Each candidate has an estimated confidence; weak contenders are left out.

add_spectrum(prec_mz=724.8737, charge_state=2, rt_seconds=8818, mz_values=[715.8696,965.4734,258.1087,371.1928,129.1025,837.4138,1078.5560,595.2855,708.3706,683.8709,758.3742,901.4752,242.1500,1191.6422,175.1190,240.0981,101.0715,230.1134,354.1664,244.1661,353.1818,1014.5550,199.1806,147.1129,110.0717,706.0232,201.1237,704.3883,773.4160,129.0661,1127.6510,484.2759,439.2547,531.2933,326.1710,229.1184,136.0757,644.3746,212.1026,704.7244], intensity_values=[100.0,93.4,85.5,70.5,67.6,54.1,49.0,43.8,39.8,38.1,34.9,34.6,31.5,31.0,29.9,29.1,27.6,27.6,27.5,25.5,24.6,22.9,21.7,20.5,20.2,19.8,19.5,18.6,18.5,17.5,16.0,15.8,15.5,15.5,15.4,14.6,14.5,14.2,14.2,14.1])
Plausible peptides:
  QEIIQELSSM[Oxidation]VR: 99%
Calculated mass: 1447.7341 Da
Error: -0.9 ppm
Bonds covered: 7 of 11
Protein: Protein argonaute-1 (AGO1, Q32KD4)
Protein positions: 760-771
Ions assigned: 101.07 is a1, 175.12 is y1, 201.12 is int. LS, 230.11 is a2, 240.10 is b2-H2O, 242.15 is int. IQ, 258.11 is b2, 353.18 is b3-H2O, 354.17 is b3-NH3, 371.19 is b3, 484.28 is b4, 595.29 is y5, 644.37 is y6-CH4SO, 708.37 is y6, 715.87 is parent-H2O^2, 773.42 is y7-CH4SO, 837.41 is y7, 901.48 is y8-CH4SO, 965.47 is y8, 1014.56 is y9-CH4SO, 1078.56 is y9, 1191.64 is y10

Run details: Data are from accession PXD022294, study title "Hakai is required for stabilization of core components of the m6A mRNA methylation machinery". The sample material stems from Drosophila melanogaster. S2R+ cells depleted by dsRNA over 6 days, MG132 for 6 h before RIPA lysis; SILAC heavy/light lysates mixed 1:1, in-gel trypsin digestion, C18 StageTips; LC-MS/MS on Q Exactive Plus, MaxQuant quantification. Recorded for this sample: strain: S2R+; material: cells; genotype: control knockdown (lacZ dsRNA). Proteins were cut into peptides with trypsin. Which instrument and fragmentation? Q Exactive Plus and HCD.